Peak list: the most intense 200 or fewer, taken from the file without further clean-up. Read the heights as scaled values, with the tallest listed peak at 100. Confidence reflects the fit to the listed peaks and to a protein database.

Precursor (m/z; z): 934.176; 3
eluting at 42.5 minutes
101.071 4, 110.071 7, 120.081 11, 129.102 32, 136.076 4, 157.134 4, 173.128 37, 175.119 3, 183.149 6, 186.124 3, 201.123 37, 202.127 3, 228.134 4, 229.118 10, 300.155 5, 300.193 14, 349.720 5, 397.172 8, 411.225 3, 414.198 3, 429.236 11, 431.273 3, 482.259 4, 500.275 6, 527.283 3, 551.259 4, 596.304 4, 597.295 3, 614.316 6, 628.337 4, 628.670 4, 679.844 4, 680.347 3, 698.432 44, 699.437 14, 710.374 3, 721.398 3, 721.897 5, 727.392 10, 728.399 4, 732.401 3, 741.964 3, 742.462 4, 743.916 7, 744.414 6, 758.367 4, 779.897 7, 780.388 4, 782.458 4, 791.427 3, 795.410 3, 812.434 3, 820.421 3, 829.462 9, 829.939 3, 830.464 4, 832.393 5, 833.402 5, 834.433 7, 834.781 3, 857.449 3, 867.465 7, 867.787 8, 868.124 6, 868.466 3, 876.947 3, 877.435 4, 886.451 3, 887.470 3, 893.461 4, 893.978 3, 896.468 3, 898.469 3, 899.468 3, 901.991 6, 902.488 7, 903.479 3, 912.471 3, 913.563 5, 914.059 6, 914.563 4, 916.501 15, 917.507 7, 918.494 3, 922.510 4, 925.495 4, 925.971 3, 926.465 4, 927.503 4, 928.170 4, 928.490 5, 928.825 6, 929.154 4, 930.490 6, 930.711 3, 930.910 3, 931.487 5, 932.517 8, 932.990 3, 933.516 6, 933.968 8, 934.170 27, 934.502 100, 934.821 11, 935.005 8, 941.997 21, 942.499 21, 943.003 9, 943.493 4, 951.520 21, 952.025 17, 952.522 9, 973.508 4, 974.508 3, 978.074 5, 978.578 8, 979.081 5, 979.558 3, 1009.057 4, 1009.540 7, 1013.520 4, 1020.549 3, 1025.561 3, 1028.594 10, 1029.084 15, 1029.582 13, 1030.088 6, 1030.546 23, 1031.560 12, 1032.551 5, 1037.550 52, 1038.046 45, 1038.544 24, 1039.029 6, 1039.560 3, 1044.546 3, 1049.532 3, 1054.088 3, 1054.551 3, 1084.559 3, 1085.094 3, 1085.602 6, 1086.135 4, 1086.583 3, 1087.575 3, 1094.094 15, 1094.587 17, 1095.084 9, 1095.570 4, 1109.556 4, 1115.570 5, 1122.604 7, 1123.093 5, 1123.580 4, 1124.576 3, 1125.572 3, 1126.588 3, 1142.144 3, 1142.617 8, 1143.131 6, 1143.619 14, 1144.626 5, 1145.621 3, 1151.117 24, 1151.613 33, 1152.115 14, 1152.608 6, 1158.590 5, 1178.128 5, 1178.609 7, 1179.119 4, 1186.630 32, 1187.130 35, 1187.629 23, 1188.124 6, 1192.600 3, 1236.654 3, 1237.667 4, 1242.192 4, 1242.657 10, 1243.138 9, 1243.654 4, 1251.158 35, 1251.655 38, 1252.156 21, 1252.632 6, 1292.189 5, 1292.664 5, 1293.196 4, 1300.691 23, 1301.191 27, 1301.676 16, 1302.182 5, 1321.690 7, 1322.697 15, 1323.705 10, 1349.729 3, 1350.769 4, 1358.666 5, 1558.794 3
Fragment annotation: 101.071 -> imm. Q, 120.081 -> imm. F, 129.102 -> y1-H2O, 173.128 -> a2, 201.123 -> b2, 202.127 -> b2 isotope, 228.134 -> int NI, 229.118 -> int VE, 300.155 -> int VEA, 300.193 -> b3, 349.720 -> y6++, 411.225 -> b4-H2O, 414.198 -> int VEAN, 429.236 -> b4, 431.273 -> y3, 482.259 -> b5-H2O, 500.275 -> b5, 596.304 -> b6-H2O, 597.295 -> b6-NH3, 614.316 -> b6, 698.432 -> y6, 699.437 -> y6 isotope, 710.374 -> b7-NH3, 721.897 -> y13++, 727.392 -> b7, 728.399 -> b7 isotope, 779.897 -> b15++, 812.434 -> y7-NH3, 820.421 -> b16-H2O++, 829.462 -> y7, 830.464 -> y7 isotope, 834.433 -> y23+++, 867.465 -> y24+++, 893.461 -> y16-NH3++, 901.991 -> y16++, 902.488 -> y16++ isotope, 916.501 -> y8, 917.507 -> y8 isotope, 928.170 -> prec-H2O+++, 928.490 -> prec-NH3+++, 928.825 -> prec-NH3+++ isotope, 929.154 -> prec-NH3+++ 2nd isotope, 934.170 -> prec+++, 951.520 -> y17++, 952.025 -> y17++ isotope, 952.522 -> y17++ 2nd isotope, 1013.520 -> y9-NH3, 1030.546 -> y9, 1037.550 -> y19++, 1038.046 -> y19++ isotope, 1038.544 -> y19++ 2nd isotope, 1085.094 -> y20-H2O++, 1085.602 -> y20-H2O++ isotope, 1094.094 -> y20++, 1094.587 -> y20++ isotope, 1095.084 -> y20++ 2nd isotope, 1142.617 -> y21-NH3++, 1143.619 -> y10, 1144.626 -> y10 isotope, 1145.621 -> y10 2nd isotope, 1151.117 -> y21++, 1151.613 -> y21++ isotope, 1152.115 -> y21++ 2nd isotope, 1152.608 -> y21++ 3rd isotope, 1178.128 -> y22-NH3++, 1186.630 -> y22++, 1187.130 -> y22++ isotope, 1187.629 -> y22++ 2nd isotope, 1188.124 -> y22++ 3rd isotope, 1242.657 -> y23-NH3++, 1251.158 -> y23++, 1251.655 -> y23++ isotope, 1252.156 -> y23++ 2nd isotope, 1292.189 -> y24-NH3++, 1300.691 -> y24++, 1301.191 -> y24++ isotope, 1558.794 -> b15
Top candidate: SIVEANIGDVGRFAEVLNSMPAVRQK
Match confidence: high
Next best: n/a
Modifications: none | Calculated monoisotopic mass: 2799.4701 Da | Intensity explained: 58% | Backbone bonds with an ion: 16 of 25 | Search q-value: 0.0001 | Residues whose order the peaks leave open: S1-I2, G8-D9, G11-F13, A14-E15, P21-V23, R24-K26

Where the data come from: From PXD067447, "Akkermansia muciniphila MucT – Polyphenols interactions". This one is from Akkermansia muciniphila ATCC BAA-835. Experimental condition: strain: MucT (ATCC BAA-835); material: cells; medium: basal medium; treatment: vehicle control; time: 12 h. Digestion enzyme: trypsin. Instrument and fragmentation method: Orbitrap Exploris 480, HCD.